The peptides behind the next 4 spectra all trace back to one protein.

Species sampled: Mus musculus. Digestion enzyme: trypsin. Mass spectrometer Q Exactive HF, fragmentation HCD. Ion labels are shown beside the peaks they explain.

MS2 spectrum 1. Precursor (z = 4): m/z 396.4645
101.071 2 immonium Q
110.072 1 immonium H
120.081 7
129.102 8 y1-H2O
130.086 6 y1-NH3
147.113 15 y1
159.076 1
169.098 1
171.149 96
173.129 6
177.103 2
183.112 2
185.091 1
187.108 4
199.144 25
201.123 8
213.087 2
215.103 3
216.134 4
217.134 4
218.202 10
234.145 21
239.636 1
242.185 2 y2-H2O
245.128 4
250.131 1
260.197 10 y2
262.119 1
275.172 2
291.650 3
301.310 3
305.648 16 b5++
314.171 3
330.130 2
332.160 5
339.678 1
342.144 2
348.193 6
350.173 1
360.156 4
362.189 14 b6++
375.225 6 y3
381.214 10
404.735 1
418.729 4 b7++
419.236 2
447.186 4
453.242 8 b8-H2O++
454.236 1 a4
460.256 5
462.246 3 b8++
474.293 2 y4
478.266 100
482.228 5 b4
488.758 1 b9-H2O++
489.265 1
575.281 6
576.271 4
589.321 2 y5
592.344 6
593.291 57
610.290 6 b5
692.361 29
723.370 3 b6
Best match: MRGHQLLSADVDIK (very strong, 99%)

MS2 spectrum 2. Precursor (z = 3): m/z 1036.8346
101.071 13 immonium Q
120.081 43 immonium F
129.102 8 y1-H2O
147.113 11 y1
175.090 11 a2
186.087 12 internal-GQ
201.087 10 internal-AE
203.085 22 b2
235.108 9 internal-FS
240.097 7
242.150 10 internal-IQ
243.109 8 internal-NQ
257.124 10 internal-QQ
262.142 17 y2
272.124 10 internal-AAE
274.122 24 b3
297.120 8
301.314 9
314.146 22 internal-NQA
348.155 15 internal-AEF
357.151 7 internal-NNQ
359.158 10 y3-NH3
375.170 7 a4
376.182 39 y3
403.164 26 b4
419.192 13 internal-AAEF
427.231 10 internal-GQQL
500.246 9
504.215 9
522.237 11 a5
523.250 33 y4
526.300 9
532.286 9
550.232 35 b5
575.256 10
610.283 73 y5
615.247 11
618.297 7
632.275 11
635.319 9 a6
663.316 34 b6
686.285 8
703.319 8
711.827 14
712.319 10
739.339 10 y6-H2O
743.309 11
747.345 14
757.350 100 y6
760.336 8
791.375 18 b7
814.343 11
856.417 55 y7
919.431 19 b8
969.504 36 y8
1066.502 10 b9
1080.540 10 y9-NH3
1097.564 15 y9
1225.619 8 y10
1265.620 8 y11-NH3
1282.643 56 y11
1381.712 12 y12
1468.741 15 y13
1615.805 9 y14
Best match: MAAEFIQQFNNQAFSVGQQLVFSFNDK (very strong, 99%)

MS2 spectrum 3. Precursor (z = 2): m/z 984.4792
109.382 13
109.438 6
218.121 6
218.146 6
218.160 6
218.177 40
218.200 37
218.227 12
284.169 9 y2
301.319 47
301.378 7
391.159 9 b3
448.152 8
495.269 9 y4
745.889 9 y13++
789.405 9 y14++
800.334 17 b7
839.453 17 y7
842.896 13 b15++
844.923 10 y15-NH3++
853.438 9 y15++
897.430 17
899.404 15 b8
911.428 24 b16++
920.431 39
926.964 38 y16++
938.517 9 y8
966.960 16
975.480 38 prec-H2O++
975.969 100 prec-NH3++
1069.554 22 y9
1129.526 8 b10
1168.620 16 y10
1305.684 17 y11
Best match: DFQSGQHVMVRTSPNHK (very strong, 99%)

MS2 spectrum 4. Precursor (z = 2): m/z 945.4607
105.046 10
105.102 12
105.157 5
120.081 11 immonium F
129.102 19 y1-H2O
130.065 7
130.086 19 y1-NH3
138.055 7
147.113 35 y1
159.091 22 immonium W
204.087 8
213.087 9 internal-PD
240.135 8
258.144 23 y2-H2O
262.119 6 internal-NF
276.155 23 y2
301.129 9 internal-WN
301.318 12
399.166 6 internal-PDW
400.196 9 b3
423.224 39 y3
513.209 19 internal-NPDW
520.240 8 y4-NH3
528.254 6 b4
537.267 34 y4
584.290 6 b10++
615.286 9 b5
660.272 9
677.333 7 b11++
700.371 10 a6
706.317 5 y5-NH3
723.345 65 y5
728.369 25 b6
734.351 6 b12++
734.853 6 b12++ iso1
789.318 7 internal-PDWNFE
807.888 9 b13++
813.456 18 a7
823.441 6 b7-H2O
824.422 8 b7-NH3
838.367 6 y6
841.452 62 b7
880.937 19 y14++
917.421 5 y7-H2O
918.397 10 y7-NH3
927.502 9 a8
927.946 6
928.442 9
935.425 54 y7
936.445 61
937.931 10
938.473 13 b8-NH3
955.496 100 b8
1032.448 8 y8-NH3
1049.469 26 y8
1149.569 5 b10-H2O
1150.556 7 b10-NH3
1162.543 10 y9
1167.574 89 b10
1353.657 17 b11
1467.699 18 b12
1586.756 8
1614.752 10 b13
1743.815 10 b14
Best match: ENRQSIINPDWNFEK (very strong, 99%)

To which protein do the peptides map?
Vesicle-fusing ATPase (Nsf, P46460).

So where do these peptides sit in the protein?
DFQSGQHVMVRTSPNHK (28-44), MAAEFIQQFNNQAFSVGQQLVFSFNDK (117-143), ENRQSIINPDWNFEK (203-217), MRGHQLLSADVDIK (414-427).

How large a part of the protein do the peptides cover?
Of 744 residues, they cover 73 (10%).